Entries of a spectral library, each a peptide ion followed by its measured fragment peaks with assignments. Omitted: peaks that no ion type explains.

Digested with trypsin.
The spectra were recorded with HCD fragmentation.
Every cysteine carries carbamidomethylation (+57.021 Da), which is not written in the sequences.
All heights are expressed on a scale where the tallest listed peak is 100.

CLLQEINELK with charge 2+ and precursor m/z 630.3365
129.102[22] [y1-H2O]
130.086[8] [y1-NH3]
133.043[15] [a1]
147.112[20] [y1]
242.150[8] [internal LQ]
246.127[100] [a2]
260.197[10] [y2]
274.122[43] [b2]
371.231[30] [y3-H2O]
387.206[13] [b3]
503.282[10] [y4]
616.363[15] [y5]
745.406[16] [y6]
856.448[12] [y7-NH3]
873.469[21] [y7]
986.549[33] [y8]
How sure: 0.99

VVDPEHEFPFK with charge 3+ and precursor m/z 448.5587
110.071[36] [immonium H]
120.081[100] [immonium F]
129.102[58] [y1-H2O]
130.086[40] [y1-NH3]
147.113[62] [y1]
171.149[71] [a2]
199.108[12] [internal PE-CO]
199.144[14] [b2]
227.102[10] [internal PE]
267.109[11] [internal EH]
294.181[15] [y2]
364.160[12] [internal PEH]
391.235[23] [y3]
402.703[24] [y6++]
493.205[11] [internal PEHE]
515.751[61] [y8++]
538.304[24] [y4]
573.265[21] [y9++]
640.273[21] [internal PEHEF]
667.346[14] [y5]
804.404[23] [y6]
933.440[12] [y7]
1030.490[10] [y8]
How sure: 0.99

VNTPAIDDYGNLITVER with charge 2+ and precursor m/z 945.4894
169.098[46] [internal PA]
175.120[26] [y1]
214.119[67] [b2]
252.135[20] [internal TPA-H2O]
270.145[18] [internal TPA]
282.182[20] [internal PAI]
304.162[14] [y2]
315.167[21] [b3]
397.210[23] [internal PAID]
504.278[42] [y4]
512.235[14] [internal PAIDD]
617.360[25] [y5]
788.407[53] [y14++]
829.922[18] [y15-H2O++]
838.925[17] [y15++]
901.510[46] [y8]
1064.573[47] [y9]
1179.616[38] [y10]
1294.634[100] [y11]
1407.711[48] [y12]
1478.738[20] [y13]
1575.807[51] [y14]
How sure: 0.99